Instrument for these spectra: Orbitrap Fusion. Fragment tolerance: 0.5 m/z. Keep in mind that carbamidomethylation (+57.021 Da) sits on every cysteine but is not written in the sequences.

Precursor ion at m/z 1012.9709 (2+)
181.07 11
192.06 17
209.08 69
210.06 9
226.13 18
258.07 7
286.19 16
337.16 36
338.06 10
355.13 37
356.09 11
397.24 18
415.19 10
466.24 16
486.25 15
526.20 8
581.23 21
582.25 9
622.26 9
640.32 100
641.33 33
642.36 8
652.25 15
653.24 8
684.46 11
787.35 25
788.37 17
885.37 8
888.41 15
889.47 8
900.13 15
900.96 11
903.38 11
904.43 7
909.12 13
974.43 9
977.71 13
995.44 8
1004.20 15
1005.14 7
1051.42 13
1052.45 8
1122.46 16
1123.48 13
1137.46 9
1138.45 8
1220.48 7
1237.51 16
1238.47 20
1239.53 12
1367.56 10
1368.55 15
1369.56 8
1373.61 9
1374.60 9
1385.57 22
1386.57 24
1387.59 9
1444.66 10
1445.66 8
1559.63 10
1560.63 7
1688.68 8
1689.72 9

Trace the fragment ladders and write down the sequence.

With a charge of 2+, the precursor at m/z 1012.9709 amounts to 2023.927 Da as a neutral molecule.

Take water plus a proton (19.018) as the start and read the y series from the C-terminus:
y 286.19: +267.17 = unidentified residues
y 415.19: +129.00 = E
y 640.32: +225.13 = tentatively K/Q + P, order unknown
y 787.35: +147.03 = F
y 888.41: +101.06 = T
y 1051.42: +163.01 = Y
y 1122.46: +71.04 = A
y 1237.51: +115.05 = D
y 1373.61: +136.10 = unidentified residues
y 1444.66: +71.05 = A
y 1559.63: +114.97 = D
y 1688.68: +129.05 = E
From the final y ion to the full peptide (MH+): 336.25 = unidentified residues

Starting from a proton (1.007), the b series reads from the N-terminus:
b2 209.08: +208.07 = tentatively A + H, order unknown
b3 337.16: +128.08 = K/Q
b4 466.24: +129.08 = E
b5 581.23: +114.99 = D
b6 652.25: +71.02 = A
b 788.37: +136.12 = unidentified residues
b 903.38: +115.01 = D
b 974.43: +71.05 = A
b 1137.46: +163.03 = Y
b 1238.47: +101.01 = T
b 1385.57: +147.10 = F

Partial sequence: {208.07}(K/Q)EDA{136.12}DAYTF{225.13}E{267.17}.

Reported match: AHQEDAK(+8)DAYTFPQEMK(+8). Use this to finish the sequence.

208.07 = AH (calculated 208.096)
136.12 = K(+8) (calculated 136.109)
225.13 = PQ (calculated 225.111)
267.17 = MK(+8) (calculated 267.150)
Calculated mass 2023.928 Da; observed 2023.927 Da.

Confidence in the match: 99%
Labelled peaks: 286.19 [y2+] | 415.19 [y3+] | 640.32 [y5+] | 787.35 [y6+] | 888.41 [y7+] | 1051.42 [y8+] | 1122.46 [y9+] | 1237.51 [y10+] | 1373.61 [y11+] | 1444.66 [y12+] | 1559.63 [y13+] | 1688.68 [y14+] | 909.12 [y15++] | 977.71 [y16++] | 209.08 [b2+] | 337.16 [b3+] | 466.24 [b4+] | 581.23 [b5+] | 652.25 [b6+] | 788.37 [b7+] | 903.38 [b8+] | 974.43 [b9+] | 1137.46 [b10+] | 1238.47 [b11+] | 1385.57 [b12+] | 397.24 [y3-H2O+] | 622.26 [y5-H2O+] | 192.06 [b2-NH3+] | 885.37 [b8-H2O+] | 1367.56 [b12-H2O+] | 1368.55 [b12-NH3+] | 181.07 [a2+] | 1004.20 [prec-H2O++] | 582.25 [b5+ isotope] | 641.33 [y5+ isotope] | 653.24 [b6+ isotope] | 889.47 [y7+ isotope] | 904.43 [b8+ isotope] | 1052.45 [y8+ isotope] | 1123.48 [y9+ isotope] | 1138.45 [b10+ isotope] | 1239.53 [b11+ isotope] | 1369.56 [b12-NH3+ isotope] | 1374.60 [y11+ isotope] | 1386.57 [b12+ isotope] | 1445.66 [y12+ isotope] | 1560.63 [y13+ isotope] | 1689.72 [y14+ isotope]